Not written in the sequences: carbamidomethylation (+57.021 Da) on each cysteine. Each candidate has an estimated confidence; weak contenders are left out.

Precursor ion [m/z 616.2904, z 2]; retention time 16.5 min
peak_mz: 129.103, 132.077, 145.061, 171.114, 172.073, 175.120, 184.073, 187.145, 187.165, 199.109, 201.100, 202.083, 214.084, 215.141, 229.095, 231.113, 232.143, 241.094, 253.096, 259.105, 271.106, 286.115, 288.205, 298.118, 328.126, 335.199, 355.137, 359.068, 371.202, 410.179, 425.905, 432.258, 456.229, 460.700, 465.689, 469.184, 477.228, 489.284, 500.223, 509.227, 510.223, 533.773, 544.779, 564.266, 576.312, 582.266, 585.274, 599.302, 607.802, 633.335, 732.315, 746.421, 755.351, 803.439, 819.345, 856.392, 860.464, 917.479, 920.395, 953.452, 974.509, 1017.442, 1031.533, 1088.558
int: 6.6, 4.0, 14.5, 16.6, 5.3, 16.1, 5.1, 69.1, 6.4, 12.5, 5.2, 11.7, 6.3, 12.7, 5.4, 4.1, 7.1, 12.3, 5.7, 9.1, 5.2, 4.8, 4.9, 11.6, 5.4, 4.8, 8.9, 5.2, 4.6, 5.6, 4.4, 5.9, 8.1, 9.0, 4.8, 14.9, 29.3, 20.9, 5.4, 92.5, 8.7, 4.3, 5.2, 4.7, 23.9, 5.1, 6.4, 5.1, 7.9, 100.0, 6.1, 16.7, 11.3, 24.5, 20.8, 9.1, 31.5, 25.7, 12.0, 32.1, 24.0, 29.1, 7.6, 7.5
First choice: TLPTSM(ox)ESHGR
Confidence: 99%
Next best: nothing close
Modified residues: oxidation on M6
Elemental formula: C49H82N16O19S
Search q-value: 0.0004
Precursor neutral mass: 1230.566 Da
Identified fragments:
175.12	y1
187.15	a2
215.14	b2
232.14	y2
410.18	y7²⁺
456.23	y4
460.70	y8²⁺
477.23	y9-CH4SO²⁺
500.22	y9-H2O²⁺
509.23	y9²⁺
585.27	y5
732.32	y6
755.35	y7-CH4SO
819.35	y7
856.39	y8-CH4SO
920.40	y8
953.45	y9-CH4SO
1017.44	y9

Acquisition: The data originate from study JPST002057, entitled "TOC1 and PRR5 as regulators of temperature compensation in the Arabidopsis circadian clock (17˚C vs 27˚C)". Source organism: Arabidopsis thaliana. Digestion enzyme: trypsin. The instrument in this experiment was Orbitrap Exploris 480; ions were fragmented by HCD.